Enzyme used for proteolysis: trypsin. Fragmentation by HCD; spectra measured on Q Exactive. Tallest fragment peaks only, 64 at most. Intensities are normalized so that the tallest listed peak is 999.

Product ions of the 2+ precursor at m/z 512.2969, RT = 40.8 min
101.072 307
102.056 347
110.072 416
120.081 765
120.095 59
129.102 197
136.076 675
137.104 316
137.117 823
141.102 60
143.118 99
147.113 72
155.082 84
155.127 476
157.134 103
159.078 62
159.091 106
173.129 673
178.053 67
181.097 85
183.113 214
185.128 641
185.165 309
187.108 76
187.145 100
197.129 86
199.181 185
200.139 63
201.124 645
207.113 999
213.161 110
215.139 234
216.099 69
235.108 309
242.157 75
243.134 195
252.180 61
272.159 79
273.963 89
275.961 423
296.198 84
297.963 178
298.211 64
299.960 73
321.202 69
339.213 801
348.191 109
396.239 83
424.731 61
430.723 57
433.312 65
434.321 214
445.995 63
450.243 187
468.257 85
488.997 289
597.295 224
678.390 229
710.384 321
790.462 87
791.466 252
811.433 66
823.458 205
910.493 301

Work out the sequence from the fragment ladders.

For the precursor at m/z 512.2969 in charge state 2+, the neutral mass is 1022.579 Da.

y ions in order from the C-terminus, measured from water plus a proton (19.018):
y1 155.127: +136.109 = K(+8.01)
y2 242.157: +87.030 = S
y3 339.213: +97.056 = P
y4 468.257: +129.044 = E
y5 597.295: +129.038 = E
y6 710.384: +113.089 = L/I
y7 823.458: +113.074 = L/I
y8 910.493: +87.035 = S
From the last y ion up to MH+: 113.09 = L/I

Match = ISILEEPSK[Label:13C(6)15N(2)], mass (calc.) = 1022.574 Da. These steps cannot tell L from I.

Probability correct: 99%
Peak assignments:
mz,ion
155.127,y(1)+
242.157,y(2)+
339.213,y(3)+
468.257,y(4)+
597.295,y(5)+
710.384,y(6)+
823.458,y(7)+
910.493,y(8)+
201.124,b(2)+
137.117,y(1)-H2O+
321.202,y(3)-H2O+
450.243,y(4)-H2O+
183.113,b(2)-H2O+
296.198,b(3)-H2O+
173.129,a(2)+
102.056,imm E